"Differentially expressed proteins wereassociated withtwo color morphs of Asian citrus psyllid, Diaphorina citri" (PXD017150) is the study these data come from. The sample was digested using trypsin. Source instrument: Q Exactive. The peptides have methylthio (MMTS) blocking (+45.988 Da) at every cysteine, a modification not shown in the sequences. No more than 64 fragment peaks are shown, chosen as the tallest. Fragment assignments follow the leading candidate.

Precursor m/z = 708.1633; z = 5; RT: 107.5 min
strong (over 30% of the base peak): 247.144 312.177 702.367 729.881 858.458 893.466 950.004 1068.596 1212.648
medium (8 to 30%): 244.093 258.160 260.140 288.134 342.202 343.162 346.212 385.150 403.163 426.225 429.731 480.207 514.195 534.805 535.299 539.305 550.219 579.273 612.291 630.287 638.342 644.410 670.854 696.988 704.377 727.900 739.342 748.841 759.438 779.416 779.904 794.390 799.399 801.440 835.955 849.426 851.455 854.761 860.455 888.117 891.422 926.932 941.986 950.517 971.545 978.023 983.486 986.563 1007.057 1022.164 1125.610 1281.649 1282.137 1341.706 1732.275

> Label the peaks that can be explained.
312.177 is y2 | 426.225 is y3 | 539.305 is y4 | 702.367 is y5 | 801.440 is y6 | 858.458 is y7 | 429.731 is y7(2+) | 971.545 is y8 | 1068.596 is y9 | 534.805 is y9(2+) | 1125.610 is y10 | 1212.648 is y11 | 670.854 is y12(2+) | 1281.649 is y23(2+) | 854.761 is y23(3+) | 983.486 is y26(3+) | 247.144 is b2 | 346.212 is b3 | 244.093 is internal QD | 260.140 is internal TW-CO | 288.134 is internal TW | 343.162 is internal VQD | 385.150 is internal DTW-H2O | 403.163 is internal DTW

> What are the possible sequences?
- VFVQDTWVTSGVDHMMHLLQSGPIGVYLNHR - 0.90

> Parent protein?
Cathepsin L1-like (LOC103517125, A0A1S3DF42), residues 241 to 271.